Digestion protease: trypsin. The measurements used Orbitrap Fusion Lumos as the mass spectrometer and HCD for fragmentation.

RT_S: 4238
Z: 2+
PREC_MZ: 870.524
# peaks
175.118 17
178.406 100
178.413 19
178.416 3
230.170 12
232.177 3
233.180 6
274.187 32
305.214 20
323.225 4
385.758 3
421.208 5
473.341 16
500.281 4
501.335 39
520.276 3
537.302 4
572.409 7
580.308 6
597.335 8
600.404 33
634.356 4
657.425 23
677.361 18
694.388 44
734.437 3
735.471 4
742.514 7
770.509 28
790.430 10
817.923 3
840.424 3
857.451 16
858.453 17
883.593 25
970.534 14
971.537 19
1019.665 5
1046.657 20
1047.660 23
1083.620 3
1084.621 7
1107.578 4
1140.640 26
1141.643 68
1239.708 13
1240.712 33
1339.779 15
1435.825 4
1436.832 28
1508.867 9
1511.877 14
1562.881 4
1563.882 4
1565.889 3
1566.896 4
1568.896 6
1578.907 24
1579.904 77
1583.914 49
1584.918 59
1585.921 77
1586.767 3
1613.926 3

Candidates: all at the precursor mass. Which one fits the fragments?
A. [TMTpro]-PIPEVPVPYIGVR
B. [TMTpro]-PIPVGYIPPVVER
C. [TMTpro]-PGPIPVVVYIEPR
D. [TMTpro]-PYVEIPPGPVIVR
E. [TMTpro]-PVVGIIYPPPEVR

Selected: E, [TMTpro]-PVVGIIYPPPEVR. Ion types: b and y; matched: 2 for A, 1 for B, 2 for C, 2 for D and 16 for E.

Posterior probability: 99%
Ions assigned: y1 175.12 | y2 274.19 | intact tag 305.21 | internal PPPE 421.21 | a2 473.34 | y4 500.28 | b2 501.34 | internal PPPEV 520.28 | a3 572.41 | y5-17 580.31 | y5 597.34 | b3 600.40 | b4 657.43 | y6-17 677.36 | y6 694.39 | a5 742.51 | b5 770.51 | y7-17 840.42 | y7 857.45 | b6 883.59 | y8 970.53 | b7 1046.66 | b7 13C 1047.66 | y9 1083.62 | y10 1140.64 | y11 1239.71